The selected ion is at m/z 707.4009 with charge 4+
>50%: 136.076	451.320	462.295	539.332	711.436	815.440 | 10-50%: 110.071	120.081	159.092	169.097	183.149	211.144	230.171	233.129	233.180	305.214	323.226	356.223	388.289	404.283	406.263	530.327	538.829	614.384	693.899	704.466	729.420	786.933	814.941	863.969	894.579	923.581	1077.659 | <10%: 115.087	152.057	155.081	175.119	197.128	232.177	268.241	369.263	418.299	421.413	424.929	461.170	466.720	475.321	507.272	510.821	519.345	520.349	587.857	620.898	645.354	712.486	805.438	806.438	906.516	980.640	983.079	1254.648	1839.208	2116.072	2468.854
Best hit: [+304.2071]-K[+304.2071]GEPGPPDADGPLYLPYK[+304.2071], 0.99
Mods: a TMTpro tag on the N-terminus, a TMTpro tag on K1 and a TMTpro tag on K18
Backbone bonds with an ion: 13 of 17
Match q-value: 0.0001
Protein match: Ribosome-binding protein 1 (RRBP1, Q9P2E9)
Location: 634-651
Protein's organism: Homo sapiens
Stretches of unproven order: G2-E3, P7-D8, L13-L15
Annotation: 136.076 -> imm. Y, 155.081 -> internal PG, 183.149 -> internal PL-CO, 211.144 -> internal PL, 305.214 -> cleaved tag, 356.223 -> y3^2, 369.263 -> b1^2, 451.320 -> y1, 462.295 -> b3^2, 510.821 -> b4^2, 530.327 -> b5-H2O^2, 539.332 -> b5^2, 587.857 -> b6^2, 614.384 -> y2, 693.899 -> b8^2, 711.436 -> y3, 729.420 -> b9^2, 786.933 -> b10^2, 806.438 -> b11-H2O^2, 815.440 -> b11^2, 863.969 -> b12^2, 923.581 -> b3, 1077.659 -> b5

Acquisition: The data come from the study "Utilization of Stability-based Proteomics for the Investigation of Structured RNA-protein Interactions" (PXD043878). Organism(s): Homo sapiens. LNCaP nuclear lysates treated with RNA ligands; SPROX, TPP or triple helix pulldown; iFASP digestion, TMT 16-plex labelling, offline C18 cleanup; LC-MS/MS on Orbitrap Exploris 480. Experimental condition: strain: LNCaP; material: nuclear lysate. The peptides come from proteins digested with trypsin. MS2 spectra: HCD, acquired on Orbitrap Exploris 480.